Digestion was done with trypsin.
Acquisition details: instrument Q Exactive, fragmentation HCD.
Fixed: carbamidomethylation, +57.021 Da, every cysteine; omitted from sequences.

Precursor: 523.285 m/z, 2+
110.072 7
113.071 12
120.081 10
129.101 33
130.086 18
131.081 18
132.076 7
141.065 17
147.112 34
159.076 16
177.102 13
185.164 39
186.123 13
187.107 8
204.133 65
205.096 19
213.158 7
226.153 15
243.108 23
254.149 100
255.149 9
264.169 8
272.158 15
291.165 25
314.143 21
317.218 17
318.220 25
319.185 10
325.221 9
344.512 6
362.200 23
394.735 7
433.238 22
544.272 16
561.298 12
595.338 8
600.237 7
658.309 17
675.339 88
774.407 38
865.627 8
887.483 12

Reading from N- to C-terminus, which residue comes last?
Lysine, i.e. K.

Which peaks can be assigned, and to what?
147.11 y1, 291.17 y3, 362.20 y4, 433.24 y5, 561.30 y6, 675.34 y7, 774.41 y8, 887.48 y9, 159.08 b2, 272.16 b3, 129.10 y1-H2O, 130.09 y1-NH3, 544.27 y6-NH3, 658.31 y7-NH3, 141.07 b2-H2O, 254.15 b3-H2O, 131.08 a2, 185.16 int. LV-CO, 213.16 int. LV, 243.11 int. NQ, 314.14 int. NQA

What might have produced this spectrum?
GTLVNQAAGSK (confidence 99%)